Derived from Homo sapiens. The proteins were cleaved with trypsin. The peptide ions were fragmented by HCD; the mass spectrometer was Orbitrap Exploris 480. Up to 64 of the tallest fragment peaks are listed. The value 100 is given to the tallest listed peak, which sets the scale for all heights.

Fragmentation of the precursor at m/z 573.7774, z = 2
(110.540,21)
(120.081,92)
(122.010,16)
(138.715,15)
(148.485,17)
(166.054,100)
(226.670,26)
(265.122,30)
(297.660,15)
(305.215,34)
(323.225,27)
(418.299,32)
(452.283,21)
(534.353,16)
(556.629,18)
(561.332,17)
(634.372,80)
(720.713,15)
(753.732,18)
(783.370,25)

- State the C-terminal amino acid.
  It is methionine (M).

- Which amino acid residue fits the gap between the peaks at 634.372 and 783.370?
  A gap of 148.998 fits cysteine (C) with methylthio (MMTS) blocking, residue mass 148.997.

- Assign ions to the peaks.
  166.054	y1
265.122	y2
305.215	tag ion
418.299	b1
634.372	b3
783.370	b4

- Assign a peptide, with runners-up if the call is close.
  * (+304.21)-LTDC(+45.99)VVM(+15.99), 0.99

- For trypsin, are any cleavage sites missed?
  No missed sites.

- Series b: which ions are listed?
  b1, b3 and b4.

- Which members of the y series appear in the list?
  y1 and y2.